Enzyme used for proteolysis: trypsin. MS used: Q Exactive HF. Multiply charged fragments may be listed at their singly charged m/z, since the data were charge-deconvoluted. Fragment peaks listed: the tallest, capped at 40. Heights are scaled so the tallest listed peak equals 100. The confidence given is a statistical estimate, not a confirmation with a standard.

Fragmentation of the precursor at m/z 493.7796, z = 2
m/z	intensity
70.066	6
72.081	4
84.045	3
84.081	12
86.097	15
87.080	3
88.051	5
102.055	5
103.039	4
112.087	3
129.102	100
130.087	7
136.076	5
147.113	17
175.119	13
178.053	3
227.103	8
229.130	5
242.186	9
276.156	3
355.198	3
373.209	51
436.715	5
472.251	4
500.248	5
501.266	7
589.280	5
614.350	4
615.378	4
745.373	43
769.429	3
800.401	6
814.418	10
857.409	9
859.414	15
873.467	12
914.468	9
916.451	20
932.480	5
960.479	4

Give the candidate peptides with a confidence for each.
{"LKGVTDPEK": "99%"}

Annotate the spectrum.
y1	147.11
y2	276.16
y3	373.21
y5	589.28
y7	745.37
y8	873.47
b2	242.19
b6	614.35
y1-H2O	129.10
y1-NH3	130.09
y3-H2O	355.20
P immonium	70.07
V immonium	72.08
E-H2O immonium	84.05
K-NH3 immonium	84.08
L/I immonium	86.10
E immonium	102.06